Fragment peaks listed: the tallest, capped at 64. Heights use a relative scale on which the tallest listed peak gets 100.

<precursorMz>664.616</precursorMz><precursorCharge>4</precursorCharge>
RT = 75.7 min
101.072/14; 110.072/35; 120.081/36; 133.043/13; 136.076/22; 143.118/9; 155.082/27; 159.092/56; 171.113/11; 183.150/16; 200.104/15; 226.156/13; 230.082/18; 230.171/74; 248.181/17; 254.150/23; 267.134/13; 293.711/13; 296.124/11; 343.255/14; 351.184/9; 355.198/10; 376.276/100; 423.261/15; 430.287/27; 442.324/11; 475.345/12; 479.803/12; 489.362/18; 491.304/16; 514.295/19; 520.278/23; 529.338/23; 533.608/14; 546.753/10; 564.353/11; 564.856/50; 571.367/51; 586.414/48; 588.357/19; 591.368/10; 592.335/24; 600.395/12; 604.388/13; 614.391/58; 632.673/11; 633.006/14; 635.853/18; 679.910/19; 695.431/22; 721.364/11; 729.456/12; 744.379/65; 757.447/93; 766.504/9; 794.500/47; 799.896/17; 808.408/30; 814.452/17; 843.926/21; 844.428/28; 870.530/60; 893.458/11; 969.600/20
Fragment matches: 376.276 (y1 +K[TMT6plex]) | 491.304 (y2 +N[Deamidated]) | 588.357 (y3 +P) | 814.452 (y5 +PE) | 514.295 (y7^2+ +GR) | 592.335 (y9^2+ +GV) | 635.853 (y10^2+ +S) | 744.379 (y12^2+ +C[Carbamidomethyl]G) | 808.408 (y13^2+ +Q) | 843.926 (y14^2+ +A) | 893.458 (y15^2+ +V) | 343.255 (b1 +[TMT6plex]-L) | 442.324 (b2 +V) | 571.367 (b3 +E) | 757.447 (b4 +W) | 870.530 (b5 +I) | 969.600 (b6 +V) | 799.896 (y13-NH3^2+) | 729.456 (a4) | 143.118 (VA-CO internal) | 171.113 (VA internal) | 200.104 (AQ internal) | 101.072 (imm Q) | 133.043 (imm C(cam)) | 159.092 (imm W) | 230.171 (tag ion) | 844.428 (y14^2+ 13C)
Best hit: [TMT6plex]-LVEWIVAQC[Carbamidomethyl]GSGVGRPEPN[Deamidated]K[TMT6plex]
P(correct): 99%
PTMs: a TMT 6/10/11-plex tag on the N-terminus, carbamidomethylation on C9, deamidation on N19 and a TMT 6/10/11-plex tag on K20 | Molecular formula: C112[13C]8H193N29[15N]2O34S | Calculated monoisotopic mass: 2654.4256 Da | Matched intensity: 53% | Bond coverage: 15 of 19 | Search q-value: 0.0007 | Protein match: Transgelin (TAGLN, A0A669BAB9) | Position in protein: 36-55 | Protein's organism: Oreochromis niloticus | Precursor neutral mass: 2654.435 Da

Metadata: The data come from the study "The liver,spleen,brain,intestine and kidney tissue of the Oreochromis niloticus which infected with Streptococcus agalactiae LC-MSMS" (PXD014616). Taxonomy: Oreochromis niloticus niloticus. The sample: fraction: 5. Digested with trypsin. MS/MS on Q Exactive, fragmentation by HCD.